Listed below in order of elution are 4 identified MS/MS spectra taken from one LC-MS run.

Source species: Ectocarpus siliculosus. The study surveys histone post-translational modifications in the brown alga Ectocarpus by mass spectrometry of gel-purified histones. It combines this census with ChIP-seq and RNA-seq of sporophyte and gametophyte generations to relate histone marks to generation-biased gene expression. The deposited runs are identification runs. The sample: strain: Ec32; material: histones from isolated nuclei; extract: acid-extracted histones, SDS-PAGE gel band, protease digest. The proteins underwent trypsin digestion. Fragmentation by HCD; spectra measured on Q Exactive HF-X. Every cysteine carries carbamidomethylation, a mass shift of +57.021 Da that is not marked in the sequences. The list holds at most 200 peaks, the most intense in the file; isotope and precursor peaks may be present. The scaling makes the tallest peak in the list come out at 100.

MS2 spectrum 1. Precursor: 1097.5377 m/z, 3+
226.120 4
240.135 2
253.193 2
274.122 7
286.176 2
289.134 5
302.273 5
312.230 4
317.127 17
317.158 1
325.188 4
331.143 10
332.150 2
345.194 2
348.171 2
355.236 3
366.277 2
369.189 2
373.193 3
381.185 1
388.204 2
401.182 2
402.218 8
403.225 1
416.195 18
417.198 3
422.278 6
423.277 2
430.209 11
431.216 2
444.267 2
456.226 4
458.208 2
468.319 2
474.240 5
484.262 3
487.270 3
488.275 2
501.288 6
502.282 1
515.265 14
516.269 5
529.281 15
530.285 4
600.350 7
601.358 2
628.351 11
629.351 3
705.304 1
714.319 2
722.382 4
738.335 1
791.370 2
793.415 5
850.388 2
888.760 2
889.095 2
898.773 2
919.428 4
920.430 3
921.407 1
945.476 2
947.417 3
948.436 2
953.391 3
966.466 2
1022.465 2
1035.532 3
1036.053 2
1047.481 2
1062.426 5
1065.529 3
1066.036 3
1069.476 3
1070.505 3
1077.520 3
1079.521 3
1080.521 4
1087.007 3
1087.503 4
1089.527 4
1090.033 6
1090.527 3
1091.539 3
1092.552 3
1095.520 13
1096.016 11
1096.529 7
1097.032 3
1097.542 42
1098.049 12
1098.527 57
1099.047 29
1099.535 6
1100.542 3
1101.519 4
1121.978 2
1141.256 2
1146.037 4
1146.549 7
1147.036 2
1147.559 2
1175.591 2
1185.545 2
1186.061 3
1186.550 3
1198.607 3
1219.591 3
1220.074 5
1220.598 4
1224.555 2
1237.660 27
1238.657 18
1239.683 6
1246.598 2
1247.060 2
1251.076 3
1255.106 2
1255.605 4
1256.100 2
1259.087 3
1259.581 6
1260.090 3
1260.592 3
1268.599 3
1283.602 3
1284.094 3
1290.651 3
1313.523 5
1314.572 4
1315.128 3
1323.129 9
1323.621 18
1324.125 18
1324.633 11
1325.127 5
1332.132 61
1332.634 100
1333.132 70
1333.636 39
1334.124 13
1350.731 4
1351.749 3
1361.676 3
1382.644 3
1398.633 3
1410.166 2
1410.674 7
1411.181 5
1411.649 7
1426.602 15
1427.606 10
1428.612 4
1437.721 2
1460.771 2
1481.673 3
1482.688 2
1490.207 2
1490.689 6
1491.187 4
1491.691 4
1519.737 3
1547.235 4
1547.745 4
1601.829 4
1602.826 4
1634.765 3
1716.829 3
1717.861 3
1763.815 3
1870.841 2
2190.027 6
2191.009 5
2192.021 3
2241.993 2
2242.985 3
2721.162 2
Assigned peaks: 422.278 (y(3)); 722.382 (y(6)); 793.415 (y(7)); 1237.660 (y(11)); 1350.731 (y(12)); 1601.829 (y(14)); 2190.027 (y(19)); 1095.520 (y(19)^2); 1146.037 (y(20)^2); 1219.591 (y(21)^2); 1255.106 (y(22)^2); 1283.602 (y(23)^2); 1332.132 (y(24)^2); 1410.166 (y(26)^2); 1490.207 (y(27)^2); 312.230 (b(3)); 529.281 (b(5)); 628.351 (b(6)); 1198.607 (b(12)); 388.204 (y(7)-H2O^2); 1087.007 (y(19)-NH3^2); 1246.598 (y(22)-NH3^2); 1323.129 (y(24)-H2O^2); 1323.621 (y(24)-NH3^2); 1481.673 (y(27)-NH3^2); 1490.689 (b(28)-NH3^2); 501.288 (a(5)); 600.350 (a(6)); 1097.542 (p^3); 226.120 (int. PGA); 274.122 (int. IC); 317.127 (int. CGV); 325.188 (int. VPGA); 331.143 (int. ICG); 373.193 (int. VIC); 430.209 (int. VICG); 423.277 (y(3) 13C); 431.216 (int. VICG 13C); 530.285 (b(5) 13C); 601.358 (a(6) 13C); 629.351 (b(6) 13C); 1087.503 (y(19)-NH3^2 13C); 1096.016 (y(19)^2 13C); 1238.657 (y(11) 13C); 1255.605 (y(22)^2 13C); 1256.100 (y(22)^2 13C2); 1284.094 (y(23)^2 13C); 1324.125 (y(24)-NH3^2 13C); 1324.633 (y(24)-NH3^2 13C2); 1325.127 (y(24)-NH3^2 13C3); 1332.634 (y(24)^2 13C); 1333.132 (y(24)^2 13C2); 1333.636 (y(24)^2 13C3); 1410.674 (y(26)^2 13C); 1411.181 (y(26)^2 13C2); 1491.187 (b(28)-NH3^2 13C); 1491.691 (b(28)-NH3^2 13C2); 1602.826 (y(14) 13C)
Best candidate: VVICGVPGAFTPTCDDNHLPSFIANADKFK (99%)
Molecular formula: C147H224N38O44S2
Mass error: +0.4 ppm
Matched intensity: 57%
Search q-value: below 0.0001
Order not shown by the fragments: V1-I3, T13-D16, N17-H18, P20-I23, N25-D27, K28-K30

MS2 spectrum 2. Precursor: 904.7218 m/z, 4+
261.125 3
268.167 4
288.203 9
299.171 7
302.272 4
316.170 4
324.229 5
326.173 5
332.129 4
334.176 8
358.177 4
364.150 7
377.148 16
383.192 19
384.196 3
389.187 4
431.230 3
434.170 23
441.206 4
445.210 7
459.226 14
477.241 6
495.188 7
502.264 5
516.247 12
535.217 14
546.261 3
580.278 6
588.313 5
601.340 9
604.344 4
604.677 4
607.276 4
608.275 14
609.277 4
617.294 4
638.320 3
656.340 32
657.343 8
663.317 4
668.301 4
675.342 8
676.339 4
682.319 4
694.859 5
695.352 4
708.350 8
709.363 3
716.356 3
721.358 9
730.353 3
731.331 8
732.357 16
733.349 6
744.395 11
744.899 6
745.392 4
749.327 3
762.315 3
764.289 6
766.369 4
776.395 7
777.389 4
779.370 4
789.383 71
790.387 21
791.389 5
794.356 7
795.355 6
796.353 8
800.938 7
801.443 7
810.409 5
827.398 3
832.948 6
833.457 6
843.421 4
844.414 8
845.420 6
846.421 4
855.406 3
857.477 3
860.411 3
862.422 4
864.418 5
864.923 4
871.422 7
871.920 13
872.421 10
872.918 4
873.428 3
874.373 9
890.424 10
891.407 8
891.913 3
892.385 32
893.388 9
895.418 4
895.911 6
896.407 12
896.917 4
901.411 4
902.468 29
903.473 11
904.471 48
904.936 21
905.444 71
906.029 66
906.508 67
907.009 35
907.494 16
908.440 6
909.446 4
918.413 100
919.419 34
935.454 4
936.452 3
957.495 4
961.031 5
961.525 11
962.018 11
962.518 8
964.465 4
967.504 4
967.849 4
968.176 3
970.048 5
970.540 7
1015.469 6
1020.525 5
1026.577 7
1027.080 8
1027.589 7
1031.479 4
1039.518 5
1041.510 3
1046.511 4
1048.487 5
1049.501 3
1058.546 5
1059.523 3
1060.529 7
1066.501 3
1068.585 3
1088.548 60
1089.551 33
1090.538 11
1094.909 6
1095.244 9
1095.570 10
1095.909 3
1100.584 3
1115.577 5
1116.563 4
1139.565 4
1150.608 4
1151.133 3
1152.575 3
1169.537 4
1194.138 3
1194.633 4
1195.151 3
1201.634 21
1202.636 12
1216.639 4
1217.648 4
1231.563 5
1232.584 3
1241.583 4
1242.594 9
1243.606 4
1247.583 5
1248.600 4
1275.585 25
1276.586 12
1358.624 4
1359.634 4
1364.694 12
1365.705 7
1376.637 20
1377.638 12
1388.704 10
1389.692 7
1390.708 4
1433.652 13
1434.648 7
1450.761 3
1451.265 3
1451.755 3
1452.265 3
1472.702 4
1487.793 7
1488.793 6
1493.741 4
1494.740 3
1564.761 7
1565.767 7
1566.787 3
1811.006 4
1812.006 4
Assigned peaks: 1388.704 (y(12)); 694.859 (y(12)^2); 1487.793 (y(13)); 744.395 (y(13)^2); 800.938 (y(14)^2); 857.477 (y(15)^2); 1811.006 (y(16)); 604.344 (y(16)^3); 970.048 (y(17)^2); 1026.577 (y(18)^2); 1150.608 (y(20)^2); 1194.138 (y(21)^2); 1450.761 (y(26)^2); 967.504 (y(26)^3); 1094.909 (y(30)^3); 334.176 (b(3)); 431.230 (b(4)); 502.264 (b(5)); 601.340 (b(6)); 716.356 (b(7)); 1041.510 (b(10)); 961.031 (y(17)-H2O^2); 961.525 (y(17)-NH3^2); 316.170 (b(3)-H2O); 604.677 (y(16)^3 13C); 744.899 (y(13)^2 13C); 801.443 (y(14)^2 13C); 962.018 (y(17)-NH3^2 13C); 962.518 (y(17)-NH3^2 13C2); 1027.080 (y(18)^2 13C); 1027.589 (y(18)^2 13C2); 1095.244 (y(30)^3 13C); 1095.570 (y(30)^3 13C2); 1095.909 (y(30)^3 13C3); 1194.633 (y(21)^2 13C); 1451.265 (y(26)^2 13C); 1451.755 (y(26)^2 13C2); 1452.265 (y(26)^2 13C3); 1488.793 (y(13) 13C); 1812.006 (y(16) 13C)
Best candidate: GIYPAVDPLDSTSTM(ox)LQPLIVGDEHYKTAQLVK (90%)
Molecular formula: C162H259N39O52S
Mass error: +1.1 ppm
Matched intensity: 12%
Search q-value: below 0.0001
Order not shown by the fragments: G1-Y3, P8-D10, S11-T12, T14-M15, G22-K33
Likely co-fragmented peptide: IMAEYIWIGGSGQDLR, 2+, precursor 904.95. Ions: 288.203 (y(2)); 445.210 (b(4)); 588.313 (y(5)); 608.275 (b(5)); 675.342 (y(6)); 721.358 (b(6)); 789.383 (y(8)); 902.468 (y(9)); 1020.525 (b(8)); 1088.548 (y(10)); 1201.634 (y(11)); 1364.694 (y(12)); 1493.741 (y(13))

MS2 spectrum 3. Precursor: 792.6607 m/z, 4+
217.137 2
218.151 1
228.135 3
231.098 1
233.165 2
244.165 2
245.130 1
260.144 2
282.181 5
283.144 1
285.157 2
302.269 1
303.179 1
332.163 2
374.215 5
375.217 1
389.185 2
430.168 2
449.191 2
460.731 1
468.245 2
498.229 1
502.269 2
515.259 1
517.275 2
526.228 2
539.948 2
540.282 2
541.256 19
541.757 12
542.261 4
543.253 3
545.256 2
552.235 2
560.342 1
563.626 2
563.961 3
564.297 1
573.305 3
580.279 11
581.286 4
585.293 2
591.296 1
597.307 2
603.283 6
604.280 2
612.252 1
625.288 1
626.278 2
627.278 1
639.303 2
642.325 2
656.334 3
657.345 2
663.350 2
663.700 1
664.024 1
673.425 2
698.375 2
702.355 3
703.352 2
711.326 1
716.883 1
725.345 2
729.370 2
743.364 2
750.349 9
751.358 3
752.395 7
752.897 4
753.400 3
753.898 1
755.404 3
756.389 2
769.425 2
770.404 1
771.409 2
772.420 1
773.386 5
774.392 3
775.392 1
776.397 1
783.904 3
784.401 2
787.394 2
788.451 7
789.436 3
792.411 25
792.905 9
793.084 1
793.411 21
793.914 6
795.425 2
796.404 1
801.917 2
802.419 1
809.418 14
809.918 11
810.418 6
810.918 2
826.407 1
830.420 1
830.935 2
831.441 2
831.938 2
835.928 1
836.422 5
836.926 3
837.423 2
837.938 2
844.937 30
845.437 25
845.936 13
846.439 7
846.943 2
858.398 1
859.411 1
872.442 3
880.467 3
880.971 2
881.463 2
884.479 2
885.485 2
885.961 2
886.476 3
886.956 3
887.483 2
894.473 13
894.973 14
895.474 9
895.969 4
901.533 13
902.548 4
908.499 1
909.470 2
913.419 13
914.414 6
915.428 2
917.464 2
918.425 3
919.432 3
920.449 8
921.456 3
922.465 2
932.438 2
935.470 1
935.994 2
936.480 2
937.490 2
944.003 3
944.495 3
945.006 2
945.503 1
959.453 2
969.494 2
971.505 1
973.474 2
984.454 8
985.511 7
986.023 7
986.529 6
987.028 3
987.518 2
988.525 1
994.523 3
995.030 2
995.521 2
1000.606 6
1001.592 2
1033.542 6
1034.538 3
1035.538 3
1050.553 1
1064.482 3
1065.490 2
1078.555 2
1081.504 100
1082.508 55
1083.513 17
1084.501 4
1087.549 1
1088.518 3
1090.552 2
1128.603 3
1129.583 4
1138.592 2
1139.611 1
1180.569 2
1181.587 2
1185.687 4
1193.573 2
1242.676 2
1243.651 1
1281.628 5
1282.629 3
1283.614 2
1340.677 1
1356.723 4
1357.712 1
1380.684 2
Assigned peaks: 303.179 (y(2)); 374.215 (y(3)); 603.283 (y(5)); 750.349 (y(6)); 913.419 (y(7)); 984.454 (y(8)); 1081.504 (y(9)); 541.256 (y(9)^2); 1180.569 (y(10)); 1281.628 (y(11)); 1380.684 (y(12)); 260.144 (b(2)); 389.185 (b(3)); 502.269 (b(4)); 573.305 (b(5)); 702.355 (b(6)); 773.386 (b(7)); 920.449 (b(8)); 460.731 (b(8)^2); 1033.542 (b(9)); 517.275 (b(9)^2); 1090.552 (b(10)); 716.883 (b(13)^2); 752.395 (b(14)^2); 809.418 (b(15)^2); 539.948 (b(15)^3); 844.937 (b(16)^2); 563.626 (b(16)^3); 894.473 (b(17)^2); 944.003 (b(18)^2); 994.523 (b(19)^2); 663.350 (b(19)^3); 1064.482 (y(9)-NH3); 909.470 (y(17)-NH3^2); 835.928 (b(16)-H2O^2); 836.422 (b(16)-NH3^2); 885.961 (b(17)-NH3^2); 985.511 (b(19)-H2O^2); 285.157 (int. VAN); 332.163 (int. PAY); 375.217 (y(3) 13C); 540.282 (b(15)^3 13C); 541.757 (y(9)^2 13C); 542.261 (y(9)^2 13C2); 563.961 (b(16)^3 13C); 564.297 (b(16)^3 13C2); 703.352 (b(6) 13C); 751.358 (y(6) 13C); 752.897 (b(14)^2 13C); 753.400 (b(14)^2 13C2); 753.898 (b(14)^2 13C3); 774.392 (b(7) 13C); 775.392 (b(7) 13C2); 809.918 (b(15)^2 13C); 810.418 (b(15)^2 13C2); 810.918 (b(15)^2 13C3); 836.926 (b(16)-NH3^2 13C); 837.423 (b(16)-NH3^2 13C2); 845.437 (b(16)^2 13C); 845.936 (b(16)^2 13C2); 846.439 (b(16)^2 13C3); 894.973 (b(17)^2 13C); 895.474 (b(17)^2 13C2); 895.969 (b(17)^2 13C3); 914.414 (y(7) 13C); 921.456 (b(8) 13C); 922.465 (b(8) 13C2); 995.030 (b(19)^2 13C); 1034.538 (b(9) 13C); 1035.538 (b(9) 13C2); 1065.490 (y(9)-NH3 13C); 1082.508 (y(9) 13C); 1083.513 (y(9) 13C2); 1282.629 (y(11) 13C)
Best candidate: MKEIAEAFLGKDVANAVVTVPAYFNDAQR (99%)
Molecular formula: C142H223N37O43S
Mass error: +0.5 ppm
Matched intensity: 61%
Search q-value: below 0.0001
Order not shown by the fragments: M1-K2, K11-V13, N25-D26, Q28-R29
Likely co-fragmented peptide: SNNNIVTSSFEGQVIDIQTLAK, 3+, precursor 793.41. Ions: 218.151 (y(2)); 430.168 (b(4)); 543.253 (b(5)); 560.342 (y(5)); 673.425 (y(6)); 743.364 (b(7)); 788.451 (y(7)); 901.533 (y(8)); 1000.606 (y(9)); 1185.687 (y(11))

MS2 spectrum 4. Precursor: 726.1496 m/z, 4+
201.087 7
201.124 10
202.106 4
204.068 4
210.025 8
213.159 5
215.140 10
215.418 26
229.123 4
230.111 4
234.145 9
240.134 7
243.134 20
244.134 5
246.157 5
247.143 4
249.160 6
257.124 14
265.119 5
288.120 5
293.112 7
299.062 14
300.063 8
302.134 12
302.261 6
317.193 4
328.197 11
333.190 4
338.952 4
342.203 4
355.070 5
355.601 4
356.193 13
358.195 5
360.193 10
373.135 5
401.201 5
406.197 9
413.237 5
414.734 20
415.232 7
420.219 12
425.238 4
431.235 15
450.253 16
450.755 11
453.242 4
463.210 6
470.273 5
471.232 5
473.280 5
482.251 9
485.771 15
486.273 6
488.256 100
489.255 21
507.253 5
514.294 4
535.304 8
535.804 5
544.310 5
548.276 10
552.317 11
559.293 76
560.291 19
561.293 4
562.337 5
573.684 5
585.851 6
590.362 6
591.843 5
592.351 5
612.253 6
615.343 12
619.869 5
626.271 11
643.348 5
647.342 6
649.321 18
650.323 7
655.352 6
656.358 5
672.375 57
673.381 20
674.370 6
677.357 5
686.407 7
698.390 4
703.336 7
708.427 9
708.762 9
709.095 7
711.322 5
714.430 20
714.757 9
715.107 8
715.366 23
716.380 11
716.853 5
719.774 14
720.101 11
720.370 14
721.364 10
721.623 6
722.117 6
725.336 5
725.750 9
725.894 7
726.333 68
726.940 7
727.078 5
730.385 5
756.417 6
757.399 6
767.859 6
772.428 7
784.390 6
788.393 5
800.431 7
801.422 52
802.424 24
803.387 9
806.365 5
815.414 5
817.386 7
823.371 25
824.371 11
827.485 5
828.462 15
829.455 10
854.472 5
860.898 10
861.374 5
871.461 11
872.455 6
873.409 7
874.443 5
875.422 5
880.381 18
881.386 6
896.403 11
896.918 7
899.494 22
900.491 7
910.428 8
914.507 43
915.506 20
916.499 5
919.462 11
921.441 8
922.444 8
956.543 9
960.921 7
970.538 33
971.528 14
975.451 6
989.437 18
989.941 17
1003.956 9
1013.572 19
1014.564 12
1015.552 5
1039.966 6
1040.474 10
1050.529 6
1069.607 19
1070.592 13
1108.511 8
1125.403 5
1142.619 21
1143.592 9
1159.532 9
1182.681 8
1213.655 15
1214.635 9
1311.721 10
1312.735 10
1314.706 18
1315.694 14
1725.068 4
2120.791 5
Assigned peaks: 246.157 (y(2)); 317.193 (y(3)); 431.235 (y(4)); 488.256 (y(5)); 559.293 (y(6)); 672.375 (y(7)); 801.422 (y(8)); 914.507 (y(9)); 1013.572 (y(10)); 1142.619 (y(11)); 1213.655 (y(12)); 1314.706 (y(13)); 356.193 (b(5)); 453.242 (b(6)); 552.317 (b(7)); 715.366 (b(8)); 828.462 (b(9)); 899.494 (b(10)); 970.538 (b(11)); 1069.607 (b(12)); 1182.681 (b(13)); 1311.721 (b(14)); 471.232 (y(5)-NH3); 655.352 (y(7)-NH3); 784.390 (y(8)-NH3); 328.197 (a(5)); 201.087 (int. AE); 213.159 (int. VL); 215.140 (int. LT); 243.134 (int. LE); 257.124 (int. NAA); 265.119 (int. EY-CO); 293.112 (int. EY); 302.134 (int. TAE); 342.203 (int. VLE); 360.193 (int. PVY); 401.201 (int. TAEV); 406.197 (int. LEY); 413.237 (int. AVLE); 544.310 (int. PVYLA); 489.255 (y(5) 13C); 560.291 (y(6) 13C); 561.293 (y(6) 13C2); 673.381 (y(7) 13C); 802.424 (y(8) 13C); 900.491 (b(10) 13C); 915.506 (y(9) 13C); 1312.735 (b(14) 13C)
Best candidate: VGAGAPVYLAAVLEYLTAEVLELAGNAAR (99%)
Molecular formula: C132H213N33O40
Mass error: +1.6 ppm
Matched intensity: 43%
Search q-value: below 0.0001
Order not shown by the fragments: V1-A5, Y15-L16, A28-R29